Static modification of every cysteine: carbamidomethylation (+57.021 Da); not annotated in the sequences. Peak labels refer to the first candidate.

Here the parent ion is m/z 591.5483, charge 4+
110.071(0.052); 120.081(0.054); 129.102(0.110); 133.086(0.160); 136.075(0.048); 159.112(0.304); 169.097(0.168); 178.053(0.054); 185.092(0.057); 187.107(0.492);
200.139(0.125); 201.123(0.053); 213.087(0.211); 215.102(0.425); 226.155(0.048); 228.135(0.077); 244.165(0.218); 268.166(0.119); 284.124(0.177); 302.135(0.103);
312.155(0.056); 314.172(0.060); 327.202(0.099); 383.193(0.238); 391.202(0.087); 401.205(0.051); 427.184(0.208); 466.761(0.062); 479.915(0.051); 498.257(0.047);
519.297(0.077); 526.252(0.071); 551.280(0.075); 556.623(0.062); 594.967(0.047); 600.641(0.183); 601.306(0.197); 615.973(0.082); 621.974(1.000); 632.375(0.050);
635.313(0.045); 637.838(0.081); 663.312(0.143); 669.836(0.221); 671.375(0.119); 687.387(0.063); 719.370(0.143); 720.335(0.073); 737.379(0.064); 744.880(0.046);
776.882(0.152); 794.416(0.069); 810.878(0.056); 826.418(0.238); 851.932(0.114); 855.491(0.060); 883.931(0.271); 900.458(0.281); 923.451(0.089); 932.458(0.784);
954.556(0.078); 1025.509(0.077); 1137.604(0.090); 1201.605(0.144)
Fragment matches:
ion	m/z
imm. H	110.071
y1-H2O	129.102
internal-PD-CO	185.092
a2	187.107
internal-NL-CO	200.139
internal-PD	213.087
b2	215.102
y2-H2O	226.155
internal-NL	228.135
y2	244.165
internal-DVS-H2O	284.124
internal-DVS	302.135
internal-VPD	312.155
b3	314.172
y3-CH4SO	327.202
b4-H2O	383.193
y3	391.202
b4	401.205
internal-PDVD	427.184
y12(3+)	479.915
y4	519.297
internal-PDVDV	526.252
y14(3+)	551.280
y10(2+)	601.306
y16(3+)	621.974
y5	632.375
y11-CH4SO(2+)	637.838
internal-PDVDVH	663.312
y11(2+)	669.836
y12(2+)	719.370
y13-CH4SO(2+)	744.880
y13(2+)	776.882
y14-CH4SO(2+)	794.416
y14(2+)	826.418
y15-CH4SO(2+)	851.932
y15(2+)	883.931
y16-CH4SO(2+)	900.458
y16-H2O(2+)	923.451
y16(2+)	932.458
b10	1025.509
y10-CH4SO	1137.604
y10	1201.605
Proposed peptides:
#1 VDVSVPDVDVHGPDWNLKM(ox)PK (99%)
PTMs: oxidation on M19 | Chemical formula: C105H163N27O33S | Calculated mass: 2362.1627 Da | Precursor error: +0.6 ppm | Cleavages seen: 14 of 20 | Protein's organism: Mus musculus | Observed mass: 2362.164 Da

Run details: The analysed material came from Mus musculus. The sample was digested using trypsin. MS instrument: Orbitrap Eclipse | fragmentation: HCD.